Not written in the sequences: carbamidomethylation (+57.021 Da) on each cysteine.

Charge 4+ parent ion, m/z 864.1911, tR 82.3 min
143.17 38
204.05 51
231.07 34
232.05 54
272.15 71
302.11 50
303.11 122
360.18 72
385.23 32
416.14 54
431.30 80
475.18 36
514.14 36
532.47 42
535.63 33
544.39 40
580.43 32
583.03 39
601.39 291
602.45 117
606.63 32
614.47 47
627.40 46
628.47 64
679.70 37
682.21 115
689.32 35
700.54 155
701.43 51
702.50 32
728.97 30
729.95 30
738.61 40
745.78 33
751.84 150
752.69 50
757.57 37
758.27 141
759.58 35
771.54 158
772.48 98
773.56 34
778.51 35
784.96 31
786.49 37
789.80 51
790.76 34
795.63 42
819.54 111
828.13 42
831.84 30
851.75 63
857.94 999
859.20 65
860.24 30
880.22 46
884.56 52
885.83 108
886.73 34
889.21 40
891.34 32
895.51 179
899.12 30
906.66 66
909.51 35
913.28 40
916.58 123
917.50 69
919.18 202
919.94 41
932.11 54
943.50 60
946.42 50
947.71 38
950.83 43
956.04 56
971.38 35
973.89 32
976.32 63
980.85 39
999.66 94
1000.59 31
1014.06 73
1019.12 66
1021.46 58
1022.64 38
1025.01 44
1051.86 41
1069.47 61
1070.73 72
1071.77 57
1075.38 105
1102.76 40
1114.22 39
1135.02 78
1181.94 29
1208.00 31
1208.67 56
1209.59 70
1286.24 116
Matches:
1. CAALLDQHLADTPHVAGEHFSIADIAVGLAANR (almost certain)
Modified residues: only the fixed ones
Molecular formula: C150H237N45O47S
Precursor error: +2.7 ppm
Share of listed intensity explained: 31%
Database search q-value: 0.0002
Source protein: Glutathione S-transferase (BK022_08235, A0A1S1P248)
Protein's organism: Methylorubrum extorquens
Residues whose order the peaks leave open: C1-A2, L4-H8, L9-D11, T12-H14, A16-G17, E18-H19, F20-I22, A31-R33
Peak identities: 303.11 b3 | 360.18 y3 | 431.30 y4 | 544.39 y5 | 601.39 y6 | 602.45 y6 M+1 | 700.54 y7 | 701.43 y7 M+1 | 771.54 y8 | 819.54 b23^3 | 884.56 y9 | 885.83 b17^2 | 906.66 y18^2 | 909.51 b8 | 919.18 b26^3 | 956.04 y19^2 | 999.66 y10 | 1000.59 y10 M+1 | 1019.12 b19^2 | 1070.73 y11 | 1071.77 y11 M+1 | 1075.38 y31^3 | 1208.67 b11

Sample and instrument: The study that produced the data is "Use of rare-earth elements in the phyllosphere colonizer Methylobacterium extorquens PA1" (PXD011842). Source organism: Methylorubrum extorquens PA1. The sample: strain: PA1; material: bacterial cells. For digestion, trypsin was used. How were the spectra acquired? On Orbitrap Fusion, using HCD. Fragment masses are of low resolution, good to about 0.5 m/z.